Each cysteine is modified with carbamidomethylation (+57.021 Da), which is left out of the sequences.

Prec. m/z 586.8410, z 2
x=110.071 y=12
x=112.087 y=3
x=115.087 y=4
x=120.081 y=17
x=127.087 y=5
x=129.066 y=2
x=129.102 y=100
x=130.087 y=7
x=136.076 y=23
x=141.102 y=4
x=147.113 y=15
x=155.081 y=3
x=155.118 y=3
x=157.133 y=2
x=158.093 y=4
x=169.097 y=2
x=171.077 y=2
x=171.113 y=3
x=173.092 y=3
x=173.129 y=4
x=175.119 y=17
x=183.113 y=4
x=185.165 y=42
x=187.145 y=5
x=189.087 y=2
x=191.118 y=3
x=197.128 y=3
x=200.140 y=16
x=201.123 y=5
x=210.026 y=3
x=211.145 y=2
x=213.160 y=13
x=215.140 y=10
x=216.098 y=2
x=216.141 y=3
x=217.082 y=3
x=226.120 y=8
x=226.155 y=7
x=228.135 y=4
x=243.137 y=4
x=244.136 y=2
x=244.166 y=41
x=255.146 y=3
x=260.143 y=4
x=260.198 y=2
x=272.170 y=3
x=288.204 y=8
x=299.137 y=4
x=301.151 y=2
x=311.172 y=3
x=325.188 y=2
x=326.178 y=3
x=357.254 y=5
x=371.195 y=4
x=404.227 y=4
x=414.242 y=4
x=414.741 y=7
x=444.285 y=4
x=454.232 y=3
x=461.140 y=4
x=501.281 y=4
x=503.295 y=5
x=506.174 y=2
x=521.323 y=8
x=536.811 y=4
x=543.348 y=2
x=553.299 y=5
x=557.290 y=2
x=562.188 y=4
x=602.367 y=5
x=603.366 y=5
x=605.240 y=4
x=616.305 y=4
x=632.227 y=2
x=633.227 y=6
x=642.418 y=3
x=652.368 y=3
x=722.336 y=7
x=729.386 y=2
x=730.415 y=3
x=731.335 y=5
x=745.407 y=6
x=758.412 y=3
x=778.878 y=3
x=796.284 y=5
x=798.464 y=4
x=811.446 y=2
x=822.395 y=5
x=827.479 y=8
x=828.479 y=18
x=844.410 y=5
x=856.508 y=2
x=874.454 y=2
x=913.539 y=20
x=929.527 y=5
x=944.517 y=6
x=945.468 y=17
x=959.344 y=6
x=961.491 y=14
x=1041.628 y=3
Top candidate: MKGDVVVSLPK (prob. 99%)
PTMs: none | Chemical formula: C52H93N13O15S | Theoretical neutral mass: 1171.6635 Da | Precursor mass error: +3.4 ppm | Explained intensity: 32% | Bonds covered: 9 of 10 | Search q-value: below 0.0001 | Species: Homo sapiens | Stretches of unproven order: D4-V5
Labelled peaks: 129.102 is y1-H2O; 130.087 is y1-NH3; 147.113 is y1; 226.155 is y2-H2O; 244.166 is y2; 260.143 is b2; 357.254 is y3; 444.285 is y4; 521.323 is y10²⁺; 543.348 is y5; 642.418 is y6; 729.386 is b7; 856.508 is y8; 913.539 is y9; 929.527 is b9; 1041.628 is y10

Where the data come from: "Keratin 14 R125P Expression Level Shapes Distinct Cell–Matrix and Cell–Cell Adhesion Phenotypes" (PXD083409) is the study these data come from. The sample is from Homo sapiens. Recorded for this sample: material: integrin adhesion complexes from keratinocytes; time: 72 h culture; extract: DTBP-crosslinked integrin adhesion complex isolation, in-gel trypsin digestion. enzyme=trypsin. The instrument used was Q Exactive HF.